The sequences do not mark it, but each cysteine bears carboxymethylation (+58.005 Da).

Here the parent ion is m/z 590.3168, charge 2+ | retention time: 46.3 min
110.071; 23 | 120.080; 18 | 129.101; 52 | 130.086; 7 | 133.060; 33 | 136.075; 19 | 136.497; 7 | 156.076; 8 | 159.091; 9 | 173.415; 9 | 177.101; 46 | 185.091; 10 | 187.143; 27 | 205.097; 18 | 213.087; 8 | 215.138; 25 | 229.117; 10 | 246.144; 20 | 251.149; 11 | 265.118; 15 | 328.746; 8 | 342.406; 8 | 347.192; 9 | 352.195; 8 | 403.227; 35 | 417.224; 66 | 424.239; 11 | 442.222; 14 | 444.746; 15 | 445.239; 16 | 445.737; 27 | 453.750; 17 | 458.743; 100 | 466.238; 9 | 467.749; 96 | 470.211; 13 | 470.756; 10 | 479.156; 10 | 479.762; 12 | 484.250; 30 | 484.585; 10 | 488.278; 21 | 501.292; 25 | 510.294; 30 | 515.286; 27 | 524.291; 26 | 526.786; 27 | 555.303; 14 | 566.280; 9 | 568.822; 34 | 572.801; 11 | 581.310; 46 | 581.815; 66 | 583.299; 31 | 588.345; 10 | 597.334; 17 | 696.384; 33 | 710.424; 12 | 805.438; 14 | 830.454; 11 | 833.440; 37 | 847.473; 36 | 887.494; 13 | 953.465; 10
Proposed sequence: GFQHLLHTLN
Conf.: near certain, 99%
Modifications: none; Elemental formula: C54H82N16O14; Intensity explained: 69%; Backbone bonds with an ion: 8 of 9; Neutral mass: 1178.619 Da; Residues whose order the peaks leave open: G1-F2
Peaks accounted for: 110.071 (immonium H), 120.080 (immonium F), 133.060 (y1), 177.101 (a2), 187.143 (internal TL-CO), 205.097 (b2), 215.138 (internal TL), 229.117 (y2-NH3), 246.144 (y2), 251.149 (internal HL), 347.192 (y3), 352.195 (internal LHT), 417.224 (b7 2+), 424.239 (y7 2+), 442.222 (a4), 458.743 (b8-H2O 2+), 466.238 (y4-H2O), 467.749 (b8 2+), 470.211 (b4), 479.762 (y8-NH3 2+), 484.250 (y4), 488.278 (y8 2+), 501.292 (internal HLLH), 515.286 (b9-H2O 2+), 524.291 (b9 2+), 555.303 (a5), 566.280 (b5-NH3), 581.310 (parent-H2O 2+), 581.815 (parent-NH3 2+), 583.299 (b5), 597.334 (y5), 696.384 (b6), 710.424 (y6), 830.454 (y7-NH3), 833.440 (b7), 847.473 (y7)

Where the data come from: Organism: Homo sapiens. Sample conditions: strain: adipose-derived mesenchymal stromal cells; material: conditioned medium; treatment: none (resting); extract: proteins retained on 3 kDa filter. Proteins were cut into peptides with trypsin. The spectra were recorded on Orbitrap Fusion.